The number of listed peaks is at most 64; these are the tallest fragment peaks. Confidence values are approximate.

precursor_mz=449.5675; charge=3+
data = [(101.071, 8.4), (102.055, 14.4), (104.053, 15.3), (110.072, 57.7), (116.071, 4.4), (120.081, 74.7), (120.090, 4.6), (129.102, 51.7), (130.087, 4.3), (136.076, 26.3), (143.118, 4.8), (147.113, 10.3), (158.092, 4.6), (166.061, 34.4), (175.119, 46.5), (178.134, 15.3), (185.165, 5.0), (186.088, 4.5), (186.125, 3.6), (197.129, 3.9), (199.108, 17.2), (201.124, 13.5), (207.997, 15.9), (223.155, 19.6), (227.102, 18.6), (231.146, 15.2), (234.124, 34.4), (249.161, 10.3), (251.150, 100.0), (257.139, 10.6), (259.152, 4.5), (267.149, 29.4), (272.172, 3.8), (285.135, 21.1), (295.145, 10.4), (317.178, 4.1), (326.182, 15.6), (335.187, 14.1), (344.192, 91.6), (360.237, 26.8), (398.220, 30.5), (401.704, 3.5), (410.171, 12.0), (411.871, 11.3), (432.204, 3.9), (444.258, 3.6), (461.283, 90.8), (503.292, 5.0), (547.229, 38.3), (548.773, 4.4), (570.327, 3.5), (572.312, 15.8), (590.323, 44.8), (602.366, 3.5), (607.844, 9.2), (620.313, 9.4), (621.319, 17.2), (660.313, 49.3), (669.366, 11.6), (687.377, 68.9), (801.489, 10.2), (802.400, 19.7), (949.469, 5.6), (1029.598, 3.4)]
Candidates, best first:
1) LHFFDPETGKR (99%)
Chemical formula: C62H91N17O17
Precursor mass error: +2.1 ppm
Matched intensity: 74%
Bonds covered: 9 of 10
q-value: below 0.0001
Marked peaks:
175.119  y1
360.237  y3
461.283  y4
231.146  y4++
590.323  y5
687.377  y6
344.192  y6++
802.400  y7
401.704  y7++
949.469  y8
548.773  y9++
411.871  y10+++
251.150  b2
398.220  b3
660.313  b5
158.092  y1-NH3
444.258  y4-NH3
572.312  y5-H2O
669.366  y6-H2O
335.187  y6-H2O++
223.155  a2
186.125  GK internal
199.108  PE-CO internal
227.102  PE internal
257.139  HF-CO internal
267.149  FF-CO internal
285.135  HF internal
295.145  FF internal
410.171  FFD internal
432.204  HFF internal
547.229  HFFD internal
102.055  imm(E)
110.072  imm(H)
120.081  imm(F)

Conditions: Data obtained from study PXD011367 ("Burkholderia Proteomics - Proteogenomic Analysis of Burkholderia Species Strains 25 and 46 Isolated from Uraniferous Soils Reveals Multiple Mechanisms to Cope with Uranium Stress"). The material is from Burkholderia sp. H5.7(2011). Sample details: strain: SRS-46; genome: SAMN08567954; material: cells; treatment: uranyl nitrate; dose: 1000 µM uranium; time: 1 day; medium: 4 M medium with 0.04% yeast extract. Proteins were digested with trypsin. MS/MS acquired on Q Exactive.